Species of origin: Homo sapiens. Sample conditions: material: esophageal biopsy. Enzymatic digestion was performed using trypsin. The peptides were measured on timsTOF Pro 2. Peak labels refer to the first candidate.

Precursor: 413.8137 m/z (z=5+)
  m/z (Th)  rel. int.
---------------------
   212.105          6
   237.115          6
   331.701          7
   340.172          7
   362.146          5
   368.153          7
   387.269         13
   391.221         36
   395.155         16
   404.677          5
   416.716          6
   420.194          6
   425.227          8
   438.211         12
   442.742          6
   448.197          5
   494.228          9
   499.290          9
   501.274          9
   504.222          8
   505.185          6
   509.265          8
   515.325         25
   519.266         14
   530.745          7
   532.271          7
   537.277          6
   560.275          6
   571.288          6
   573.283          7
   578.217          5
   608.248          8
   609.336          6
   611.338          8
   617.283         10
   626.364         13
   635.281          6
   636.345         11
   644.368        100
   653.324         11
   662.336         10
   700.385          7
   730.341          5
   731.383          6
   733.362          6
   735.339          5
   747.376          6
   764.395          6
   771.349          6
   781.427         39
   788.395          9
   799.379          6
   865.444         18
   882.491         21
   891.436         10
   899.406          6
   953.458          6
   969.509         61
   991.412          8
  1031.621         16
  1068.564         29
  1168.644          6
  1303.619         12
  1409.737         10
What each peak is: 644.368 y5; 969.509 y8; 781.427 y6; 391.221 y6++; 1068.564 y9; 515.325 y4; 882.491 y7; 865.444 y7-NH3; 387.269 y3; 626.364 y5-H2O; 368.153 THE internal; 764.395 y6-NH3; 560.275 b15+++
Best hit: VM[Oxidation]DVHDGKVVSTHEQVLR [very likely, 90%]
Formula: C87H145N27O29S | Matched intensity: 49% | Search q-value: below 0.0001 | Protein: Keratin, type I cytoskeletal 14 (KRT14, P02533) | Protein positions: 452-469 | Precursor neutral mass: 2064.032 Da